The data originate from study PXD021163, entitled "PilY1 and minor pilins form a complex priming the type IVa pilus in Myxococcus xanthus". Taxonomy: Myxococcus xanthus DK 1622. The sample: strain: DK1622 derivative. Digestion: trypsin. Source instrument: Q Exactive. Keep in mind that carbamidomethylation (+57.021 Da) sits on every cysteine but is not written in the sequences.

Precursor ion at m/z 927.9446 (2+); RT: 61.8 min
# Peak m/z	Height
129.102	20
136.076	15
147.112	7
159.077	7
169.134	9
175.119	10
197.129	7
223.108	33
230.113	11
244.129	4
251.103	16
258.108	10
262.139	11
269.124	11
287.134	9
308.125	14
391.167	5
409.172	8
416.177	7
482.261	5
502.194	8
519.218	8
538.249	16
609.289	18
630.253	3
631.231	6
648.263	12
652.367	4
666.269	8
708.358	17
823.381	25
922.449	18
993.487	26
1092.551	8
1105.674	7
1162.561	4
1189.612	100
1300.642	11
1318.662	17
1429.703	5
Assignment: SYGTQEPVAVDVAFEDK
Confidence: very strong, 99%
Could also be: none in contention
Elemental formula: C82H123N19O30
Precursor error: +3.4 ppm
Share of listed intensity explained: 92%
Bonds covered: 14 of 16
Protein: Alpha-2-macroglobulin (MXAN_0585, Q1DES0)
Residues the ladder does not order: S1-Y2, F14-E15
Interpreted peaks: 147.112 y1; 262.139 y2; 538.249 y4; 609.289 y5; 708.358 y6; 823.381 y7; 922.449 y8; 993.487 y9; 1092.551 y10; 1189.612 y11; 1318.662 y12; 251.103 b2; 308.125 b3; 409.172 b4; 666.269 b6; 129.102 y1-H2O; 244.129 y2-H2O; 1300.642 y12-H2O; 1429.703 y13-NH3; 391.167 b4-H2O; 519.218 b5-H2O; 648.263 b6-H2O; 223.108 a2; 159.077 internal GT; 169.134 internal PV-CO; 197.129 internal PV; 230.113 internal TQ; 258.108 internal QE; 269.124 internal GTQ-H2O; 287.134 internal GTQ; 416.177 internal GTQE; 482.261 internal PVAVD; 136.076 immonium Y